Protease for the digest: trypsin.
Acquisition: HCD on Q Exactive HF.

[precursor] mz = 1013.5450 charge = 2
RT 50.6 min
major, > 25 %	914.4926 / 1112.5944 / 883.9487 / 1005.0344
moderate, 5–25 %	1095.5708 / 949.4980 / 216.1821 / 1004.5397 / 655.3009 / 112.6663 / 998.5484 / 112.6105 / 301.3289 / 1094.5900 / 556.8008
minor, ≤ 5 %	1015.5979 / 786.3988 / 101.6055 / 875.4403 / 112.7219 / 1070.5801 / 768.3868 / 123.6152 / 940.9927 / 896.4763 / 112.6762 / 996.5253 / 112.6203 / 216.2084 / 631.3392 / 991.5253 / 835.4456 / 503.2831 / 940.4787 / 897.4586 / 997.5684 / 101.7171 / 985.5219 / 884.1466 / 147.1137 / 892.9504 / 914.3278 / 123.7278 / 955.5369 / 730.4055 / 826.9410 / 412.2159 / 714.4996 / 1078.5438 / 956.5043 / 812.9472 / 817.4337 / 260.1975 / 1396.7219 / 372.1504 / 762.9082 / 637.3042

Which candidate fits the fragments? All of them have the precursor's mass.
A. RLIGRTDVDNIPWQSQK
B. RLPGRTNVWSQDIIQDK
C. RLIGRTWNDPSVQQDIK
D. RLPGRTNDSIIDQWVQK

The answer is C. b and y ions matched in the spectrum: 2 for A, 3 for B, 12 for C and 3 for D.

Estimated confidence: secure, 99%
Matched peaks:
m/z 147.1137: y1
m/z 260.1975: y2
m/z 503.2831: y4
m/z 631.3392: y5
m/z 730.4055: y6
m/z 817.4337: y7
m/z 914.4926: y8
m/z 997.5684: b8
m/z 1112.5944: b9
m/z 556.8008: b9++
m/z 883.9487: b15++
m/z 940.4787: b16++
m/z 896.4763: y8-H2O
m/z 897.4586: y8-NH3
m/z 1094.5900: b9-H2O
m/z 1095.5708: b9-NH3
m/z 875.4403: b15-NH3++
m/z 1004.5397: p-H2O++
m/z 1005.0344: p-NH3++
m/z 372.1504: QQD internal
m/z 412.2159: PSVQ internal
m/z 655.3009: PSVQQD internal